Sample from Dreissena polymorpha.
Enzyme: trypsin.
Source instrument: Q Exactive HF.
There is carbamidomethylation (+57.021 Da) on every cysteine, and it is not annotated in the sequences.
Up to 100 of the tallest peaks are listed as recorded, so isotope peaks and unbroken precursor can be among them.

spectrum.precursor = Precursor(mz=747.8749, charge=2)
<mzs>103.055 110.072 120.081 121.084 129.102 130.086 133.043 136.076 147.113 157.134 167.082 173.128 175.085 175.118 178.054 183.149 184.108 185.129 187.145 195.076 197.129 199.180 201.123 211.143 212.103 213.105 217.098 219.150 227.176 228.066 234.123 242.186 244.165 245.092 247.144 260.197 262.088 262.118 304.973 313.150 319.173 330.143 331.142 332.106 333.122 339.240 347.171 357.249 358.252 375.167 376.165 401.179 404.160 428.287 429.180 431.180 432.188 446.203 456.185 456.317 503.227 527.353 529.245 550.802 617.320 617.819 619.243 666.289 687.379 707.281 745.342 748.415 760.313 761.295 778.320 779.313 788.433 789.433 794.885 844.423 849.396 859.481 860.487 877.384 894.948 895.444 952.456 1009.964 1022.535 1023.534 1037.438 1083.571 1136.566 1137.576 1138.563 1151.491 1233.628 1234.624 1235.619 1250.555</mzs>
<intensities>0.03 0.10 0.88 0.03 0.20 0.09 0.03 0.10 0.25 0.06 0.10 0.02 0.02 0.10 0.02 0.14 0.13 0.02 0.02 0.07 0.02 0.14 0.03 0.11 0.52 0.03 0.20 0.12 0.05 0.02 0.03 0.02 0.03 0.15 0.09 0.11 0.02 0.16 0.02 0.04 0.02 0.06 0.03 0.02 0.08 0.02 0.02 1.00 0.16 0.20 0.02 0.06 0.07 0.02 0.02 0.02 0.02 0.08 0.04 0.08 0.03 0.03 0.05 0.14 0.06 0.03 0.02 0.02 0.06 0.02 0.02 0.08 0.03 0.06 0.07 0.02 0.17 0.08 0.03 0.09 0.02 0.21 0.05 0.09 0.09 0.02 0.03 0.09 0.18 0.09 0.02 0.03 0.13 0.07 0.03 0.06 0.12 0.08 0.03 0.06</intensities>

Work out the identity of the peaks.
F immonium	120.081
F immonium+i	121.084
y1-H2O	129.102
y1-NH3	130.086
C(cam) immonium	133.043
Y immonium	136.076
y1	147.113
internal PL-CO	183.149
internal NP-CO	184.108
internal VP	197.129
internal PL	211.143
internal NP	212.103
internal NP+i	213.105
a2	234.123
y2-H2O	242.186
b2-NH3	245.092
y2	260.197
b2	262.118
internal CAV	331.142
internal ATC	333.122
y3-H2O	339.240
y3	357.249
y3+i	358.252
internal PNY	375.167
internal ATCA	404.160
internal TCAV	432.188
internal PNYA	446.203
b4-NH3	456.185
y4	456.317
y5	527.353
y11²⁺	617.320
y11²⁺+i	617.819
b5-NH3	619.243
y6	687.379
internal PNYATC	707.281
y7	788.433
y7+i	789.433
y8	859.481
y8+i	860.487
y9	1022.535
y9+i	1023.534
y10	1136.566
y10+i	1137.576
y11	1233.628
y11+i	1234.624
y11+2i	1235.619

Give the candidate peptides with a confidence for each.
FNPNYATCAVPLK
Estimated confidence: 99%
Also possible: none in contention

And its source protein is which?
Uncharacterized protein (DPMN_128578, A0A9D4JXJ5), residues 87 to 99 (other genes whose proteins hold it: 1).

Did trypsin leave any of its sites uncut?
No missed sites.